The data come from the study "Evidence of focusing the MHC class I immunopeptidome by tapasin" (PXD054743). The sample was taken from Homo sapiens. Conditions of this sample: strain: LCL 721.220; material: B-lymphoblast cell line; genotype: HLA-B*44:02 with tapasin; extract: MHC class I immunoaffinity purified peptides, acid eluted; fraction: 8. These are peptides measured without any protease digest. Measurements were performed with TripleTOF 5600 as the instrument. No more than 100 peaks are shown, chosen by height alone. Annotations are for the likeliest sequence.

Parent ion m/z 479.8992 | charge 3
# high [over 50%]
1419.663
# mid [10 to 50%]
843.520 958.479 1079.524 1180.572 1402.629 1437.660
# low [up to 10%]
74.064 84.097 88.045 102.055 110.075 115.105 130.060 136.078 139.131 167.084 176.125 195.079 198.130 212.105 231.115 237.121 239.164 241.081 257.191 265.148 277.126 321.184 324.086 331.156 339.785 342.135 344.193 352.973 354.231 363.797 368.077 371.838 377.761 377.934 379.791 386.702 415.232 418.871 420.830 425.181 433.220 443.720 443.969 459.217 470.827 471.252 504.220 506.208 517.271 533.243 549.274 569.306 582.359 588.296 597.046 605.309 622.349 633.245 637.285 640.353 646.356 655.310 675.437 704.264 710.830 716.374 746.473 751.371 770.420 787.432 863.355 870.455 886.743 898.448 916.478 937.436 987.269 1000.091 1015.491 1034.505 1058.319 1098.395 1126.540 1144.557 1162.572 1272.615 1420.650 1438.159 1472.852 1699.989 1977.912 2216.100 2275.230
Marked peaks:
ion	m/z
y4	588.296
y5	716.374
y6	787.432
y7	916.478
y8	1079.524
y9	1180.572
y10^2	655.310
b10	1272.615
y7-H2O	898.448
y9-H2O	1162.572
b2-NH3	241.081
b3-NH3	342.135
b4-H2O	504.220
b5-H2O	633.245
b9-NH3	1126.540
a3	331.156
immonium E	102.055
immonium Y	136.078
Matches:
#1 QETYEAKRHEF (confidence 99%)
Formula: C63H92N18O21
Calculated monoisotopic mass: 1436.6684 Da
Precursor error: +5.1 ppm
Share of listed intensity explained: 22%
Bonds covered: 8 of 10
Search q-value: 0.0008
Protein: Septin-10 (SEPTIN10, Q9P0V9)
Protein positions: 345-355
Protein's organism: Homo sapiens
Precursor neutral mass: 1436.676 Da
Order not fixed by the main ion series: R8-E10